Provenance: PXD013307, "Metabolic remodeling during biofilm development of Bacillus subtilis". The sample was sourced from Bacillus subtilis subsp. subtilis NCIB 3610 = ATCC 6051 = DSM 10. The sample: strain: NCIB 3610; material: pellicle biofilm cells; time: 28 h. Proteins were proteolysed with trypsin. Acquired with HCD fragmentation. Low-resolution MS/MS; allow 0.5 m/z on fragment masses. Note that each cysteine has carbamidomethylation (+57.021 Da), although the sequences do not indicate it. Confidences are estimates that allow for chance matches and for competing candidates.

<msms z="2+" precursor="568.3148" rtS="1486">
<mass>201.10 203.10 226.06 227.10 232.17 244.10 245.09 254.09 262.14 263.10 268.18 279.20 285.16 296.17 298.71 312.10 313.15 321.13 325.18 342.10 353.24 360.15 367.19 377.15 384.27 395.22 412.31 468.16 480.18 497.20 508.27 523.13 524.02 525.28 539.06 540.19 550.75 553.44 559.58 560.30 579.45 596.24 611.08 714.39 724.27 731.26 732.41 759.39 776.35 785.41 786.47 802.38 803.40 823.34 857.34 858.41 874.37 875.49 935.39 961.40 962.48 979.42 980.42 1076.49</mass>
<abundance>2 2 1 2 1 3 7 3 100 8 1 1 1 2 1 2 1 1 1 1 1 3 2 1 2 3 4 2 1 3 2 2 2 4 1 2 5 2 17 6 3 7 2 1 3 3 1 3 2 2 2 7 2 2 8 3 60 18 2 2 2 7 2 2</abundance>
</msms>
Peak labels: y_2 262.14; y_5 611.08; y_6 724.27; y_7 823.34; y_9 979.42; b_5 525.28; b_6 596.24; b_7 759.39; b_8 874.37; y_2-H2O 244.10; y_2-NH3 245.09; y_3-NH3 360.15; b_4-NH3 395.22; b_8-NH3 857.34; a_5 497.20; precursor-H2O++ 559.58; b_8-NH3 13C 858.41; b_8 13C 875.49; y_9 13C 980.42
Suggested sequence: RGVVIAYDSR - 99%
Mods: none
Matched intensity: 72%
Backbone bonds with an ion: 7 of 9
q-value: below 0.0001
Protein: Phosphoglucomutase (pgcA, P18159)
Location: 86-95
Neutral mass: 1134.615 Da